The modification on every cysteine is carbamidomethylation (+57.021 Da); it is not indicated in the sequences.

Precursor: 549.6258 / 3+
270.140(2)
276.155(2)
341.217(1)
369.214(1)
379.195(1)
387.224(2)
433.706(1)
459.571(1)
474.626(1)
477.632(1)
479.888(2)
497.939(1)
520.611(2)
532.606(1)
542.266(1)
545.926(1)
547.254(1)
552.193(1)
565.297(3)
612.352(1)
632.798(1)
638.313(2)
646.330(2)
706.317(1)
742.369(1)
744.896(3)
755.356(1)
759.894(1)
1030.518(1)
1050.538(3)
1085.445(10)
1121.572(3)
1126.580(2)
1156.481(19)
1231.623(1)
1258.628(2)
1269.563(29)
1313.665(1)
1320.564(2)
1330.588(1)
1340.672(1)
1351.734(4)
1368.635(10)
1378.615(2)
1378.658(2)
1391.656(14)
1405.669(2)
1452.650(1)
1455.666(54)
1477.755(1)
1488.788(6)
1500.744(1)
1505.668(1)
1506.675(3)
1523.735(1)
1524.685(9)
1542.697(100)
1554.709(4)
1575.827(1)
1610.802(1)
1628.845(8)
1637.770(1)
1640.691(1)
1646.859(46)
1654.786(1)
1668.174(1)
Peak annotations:
| m/z | ion |
|---|---|
| 276.155 | y2 |
| 612.352 | y10(2+) |
| 1351.734 | y11 |
| 1488.788 | y12 |
| 744.896 | y12(2+) |
| 1575.827 | y13 |
| 1050.538 | b9 |
| 1121.572 | b10 |
| 1258.628 | b11 |
| 1500.744 | b13 |
| 742.369 | b13-NH3(2+) |
| 1646.859 | precursor |
Suggested sequence: ASHQDRELLAHLEK
Est. probability: 90%
Mods: none | Chemical formula: C70H115N23O23 | Precursor mass error: +1.2 ppm | Explained intensity: 19% | Bonds covered: 9 of 13 | Protein match: Protein bicaudal D homolog 2 (Bicd2, Q921C5) | Measured neutral mass: 1645.856 Da | Order taken from the database: D5-L9

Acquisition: The origin of the sample is Mus musculus. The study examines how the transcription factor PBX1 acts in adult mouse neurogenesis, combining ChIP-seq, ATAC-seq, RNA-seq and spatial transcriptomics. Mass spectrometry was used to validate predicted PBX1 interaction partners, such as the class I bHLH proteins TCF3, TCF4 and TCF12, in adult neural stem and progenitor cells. Digestion was done with trypsin. What were the spectra measured on? timsTOF Pro 2. Fragment peaks have been charge-reduced to 1+ wherever their charge could be determined.